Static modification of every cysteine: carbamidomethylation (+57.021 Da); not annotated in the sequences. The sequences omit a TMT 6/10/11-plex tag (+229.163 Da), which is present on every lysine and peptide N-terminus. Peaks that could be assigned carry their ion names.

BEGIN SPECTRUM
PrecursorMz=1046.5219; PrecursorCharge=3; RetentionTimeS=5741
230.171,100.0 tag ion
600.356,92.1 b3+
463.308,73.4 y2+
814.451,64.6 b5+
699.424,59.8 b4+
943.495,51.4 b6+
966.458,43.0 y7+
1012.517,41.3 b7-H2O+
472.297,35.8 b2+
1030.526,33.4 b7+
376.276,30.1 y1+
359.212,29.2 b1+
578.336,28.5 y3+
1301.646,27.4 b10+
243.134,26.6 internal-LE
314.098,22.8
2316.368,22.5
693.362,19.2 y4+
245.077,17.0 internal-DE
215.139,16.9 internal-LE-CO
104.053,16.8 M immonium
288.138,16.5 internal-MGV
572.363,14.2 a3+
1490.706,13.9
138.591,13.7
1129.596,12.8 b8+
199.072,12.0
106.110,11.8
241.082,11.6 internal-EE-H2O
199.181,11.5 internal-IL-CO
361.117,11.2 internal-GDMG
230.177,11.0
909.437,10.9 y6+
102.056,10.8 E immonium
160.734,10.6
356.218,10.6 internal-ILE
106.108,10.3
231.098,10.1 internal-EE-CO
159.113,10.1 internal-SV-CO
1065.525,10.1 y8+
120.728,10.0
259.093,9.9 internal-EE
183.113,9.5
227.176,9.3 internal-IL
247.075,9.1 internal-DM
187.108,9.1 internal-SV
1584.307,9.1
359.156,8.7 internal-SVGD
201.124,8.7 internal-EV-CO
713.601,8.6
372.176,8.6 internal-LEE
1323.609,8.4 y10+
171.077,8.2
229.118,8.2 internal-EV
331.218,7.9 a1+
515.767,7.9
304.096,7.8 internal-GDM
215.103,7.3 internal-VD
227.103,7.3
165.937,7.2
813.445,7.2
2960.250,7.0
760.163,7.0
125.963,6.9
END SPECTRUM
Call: ELQVDESVGDMGVILEEVGSEDDSK
Est. probability: 99%
Precursor error: +2.0 ppm | Intensity explained: 82% | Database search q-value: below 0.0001 | From protein: Titin (clone 1.14, B7Z0I8) | Neutral mass: 3136.544 Da

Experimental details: Origin (species): Drosophila melanogaster. Sample details: material: whole embryos; time: 3-5 h after egg laying (post-MZT); extract: iPOND streptavidin pull-down of EdU-labelled nascent chromatin; multiplexed conditions: EdU pulse and thymidine chase replicates. Protease for the digest: trypsin. Fragmented by HCD.